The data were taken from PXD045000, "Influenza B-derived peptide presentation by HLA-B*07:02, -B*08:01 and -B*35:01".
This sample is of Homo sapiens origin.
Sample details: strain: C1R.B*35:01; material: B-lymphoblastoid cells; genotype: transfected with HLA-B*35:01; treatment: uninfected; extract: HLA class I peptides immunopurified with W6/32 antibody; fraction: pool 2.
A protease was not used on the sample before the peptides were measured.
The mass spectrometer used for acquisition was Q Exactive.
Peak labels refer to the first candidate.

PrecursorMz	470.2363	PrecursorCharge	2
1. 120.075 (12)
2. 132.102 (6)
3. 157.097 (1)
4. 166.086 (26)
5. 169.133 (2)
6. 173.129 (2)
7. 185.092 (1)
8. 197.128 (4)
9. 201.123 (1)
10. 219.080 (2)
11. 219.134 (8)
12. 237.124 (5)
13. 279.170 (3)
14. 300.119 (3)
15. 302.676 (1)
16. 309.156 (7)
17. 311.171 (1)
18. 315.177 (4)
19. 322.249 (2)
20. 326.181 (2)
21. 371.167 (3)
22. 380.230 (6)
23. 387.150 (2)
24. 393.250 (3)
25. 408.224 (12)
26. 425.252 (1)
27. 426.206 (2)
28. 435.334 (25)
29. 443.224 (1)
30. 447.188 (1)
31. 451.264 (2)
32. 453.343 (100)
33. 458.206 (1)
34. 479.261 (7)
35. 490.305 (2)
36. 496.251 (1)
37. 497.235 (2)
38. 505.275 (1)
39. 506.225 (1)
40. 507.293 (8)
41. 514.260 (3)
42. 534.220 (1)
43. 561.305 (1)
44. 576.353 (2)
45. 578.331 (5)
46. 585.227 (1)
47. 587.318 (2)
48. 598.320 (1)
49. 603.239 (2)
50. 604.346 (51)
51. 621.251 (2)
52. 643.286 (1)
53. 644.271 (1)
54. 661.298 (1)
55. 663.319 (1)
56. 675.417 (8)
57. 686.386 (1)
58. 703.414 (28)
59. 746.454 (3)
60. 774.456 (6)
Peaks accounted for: 166.086 (y1 +F); 279.170 (y2 +L); 426.206 (y3 +M(ox)); 443.224 (b5); 514.260 (b6 +A); 661.298 (b7 +M(ox)); 496.251 (b6-H2O); 643.286 (b7-H2O); 644.271 (b7-NH3)
Sequence: NATGVAM(ox)LF, probability 0.45; or LNQSAM(ox)LF, probability 0.45
More than one sequence is compatible with the scan.
Precursor neutral mass: 938.458 Da
Apparently also in the isolation window: VPVPPNVAF (2+, m/z 470.27): 197.128 (b2); 237.124 (y2); 393.250 (b4); 490.305 (b5); 604.346 (b6); 703.414 (b7)